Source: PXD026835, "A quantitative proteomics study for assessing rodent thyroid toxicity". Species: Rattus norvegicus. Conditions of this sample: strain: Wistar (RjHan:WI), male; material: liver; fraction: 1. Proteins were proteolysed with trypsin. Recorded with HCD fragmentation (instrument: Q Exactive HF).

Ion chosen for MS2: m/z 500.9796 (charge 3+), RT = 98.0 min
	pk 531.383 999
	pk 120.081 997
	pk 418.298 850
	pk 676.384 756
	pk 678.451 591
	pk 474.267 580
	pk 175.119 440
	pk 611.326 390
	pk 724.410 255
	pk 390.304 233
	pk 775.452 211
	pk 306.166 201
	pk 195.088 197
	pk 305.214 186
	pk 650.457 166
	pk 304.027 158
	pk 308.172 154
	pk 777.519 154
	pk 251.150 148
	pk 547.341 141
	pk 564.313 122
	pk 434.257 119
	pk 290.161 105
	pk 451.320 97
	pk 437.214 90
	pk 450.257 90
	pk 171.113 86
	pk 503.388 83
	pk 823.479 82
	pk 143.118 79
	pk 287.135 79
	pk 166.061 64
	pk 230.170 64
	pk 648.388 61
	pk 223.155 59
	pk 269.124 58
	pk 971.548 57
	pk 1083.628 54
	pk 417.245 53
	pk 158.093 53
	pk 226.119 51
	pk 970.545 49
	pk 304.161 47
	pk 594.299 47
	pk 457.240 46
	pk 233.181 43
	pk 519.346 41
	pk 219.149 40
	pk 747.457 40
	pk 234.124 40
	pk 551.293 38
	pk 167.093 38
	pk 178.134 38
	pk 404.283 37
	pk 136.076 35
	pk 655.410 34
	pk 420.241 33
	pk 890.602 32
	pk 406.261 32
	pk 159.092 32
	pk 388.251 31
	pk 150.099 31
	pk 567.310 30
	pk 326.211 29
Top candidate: (tmtpro)-LLFVLHGLER (99%)
Molecular formula: C65[13C]7H118N16[15N]2O16; Matched intensity: 74%; Backbone bonds with an ion: 9 of 9; From protein: NLR family member X1 (Nlrx1, Q5FVQ8); Protein positions: 235-244; Observed mass: 1499.917 Da; Residues whose order the peaks leave open: none
Peak annotations: 531.383 = b2 | 120.081 = imm F | 418.298 = b1 | 678.451 = b3 | 474.267 = y4 | 175.119 = y1 | 611.326 = y5 | 724.410 = y6 | 390.304 = a1 | 306.166 = y5^2+ | 195.088 = int HG | 305.214 = intact tag | 650.457 = a3 | 308.172 = int LHG | 777.519 = b4 | 251.150 = int LH | 437.214 = int HGLE | 171.113 = int GL | 503.388 = a2 | 823.479 = y7 | 143.118 = int GL-CO | 287.135 = y2-NH3 | 223.155 = int LH-CO | 971.548 = y8 M+1 | 1083.628 = y9 | 417.245 = y3 | 158.093 = y1-NH3 | 970.545 = y8 | 304.161 = y2 | 594.299 = y5-NH3 | 457.240 = y4-NH3 | 167.093 = int HG-CO | 890.602 = b5